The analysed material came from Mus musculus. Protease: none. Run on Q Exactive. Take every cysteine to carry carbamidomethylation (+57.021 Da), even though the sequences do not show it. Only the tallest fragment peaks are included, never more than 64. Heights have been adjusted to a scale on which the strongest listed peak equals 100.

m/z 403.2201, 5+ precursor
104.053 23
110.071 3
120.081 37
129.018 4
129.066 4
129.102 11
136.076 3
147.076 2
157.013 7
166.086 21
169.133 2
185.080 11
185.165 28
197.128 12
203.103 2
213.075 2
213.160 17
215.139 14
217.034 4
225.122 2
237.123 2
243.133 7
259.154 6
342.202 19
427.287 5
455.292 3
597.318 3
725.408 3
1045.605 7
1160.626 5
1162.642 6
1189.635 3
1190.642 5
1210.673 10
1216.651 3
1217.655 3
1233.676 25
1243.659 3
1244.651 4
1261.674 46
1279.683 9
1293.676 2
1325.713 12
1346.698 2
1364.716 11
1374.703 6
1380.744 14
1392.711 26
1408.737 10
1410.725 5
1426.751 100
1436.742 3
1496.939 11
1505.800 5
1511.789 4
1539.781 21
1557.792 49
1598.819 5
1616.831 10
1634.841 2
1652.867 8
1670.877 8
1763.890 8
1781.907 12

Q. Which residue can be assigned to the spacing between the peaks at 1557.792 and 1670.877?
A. Observed difference: 113.085. Matching residue: leucine or isoleucine (L/I). Residue mass: 113.084.

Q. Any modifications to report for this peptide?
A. No, there is none to report.

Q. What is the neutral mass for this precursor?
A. Neutral mass: 2011.064 Da; formula: (m/z − 1.00728) × 5.

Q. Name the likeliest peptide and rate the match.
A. VIEIMTDRGSGKKRGFAF 99%

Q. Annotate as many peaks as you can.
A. M immonium 104.053; F immonium 120.081; y1 166.086; a2 185.165; b2 213.160; internal IE-CO 215.139; internal IE-H2O 225.122; y2 237.123; internal IE 243.133; b3 342.202; y5 597.318; y6 725.408; y11 1210.673; y12 1325.713; y13-H2O 1408.737; y13 1426.751; y14-H2O 1539.781; y14 1557.792; y15-H2O 1652.867; y15 1670.877; y16-H2O 1781.907

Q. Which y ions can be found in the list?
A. y1, y2, y5, y6, y11, y12, y13, y14 and y15.

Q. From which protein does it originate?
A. Heterogeneous nuclear ribonucleoprotein A1 (Hnrnpa1, P49312), residues 133 to 150 (not unique: other genes encoding it, 1).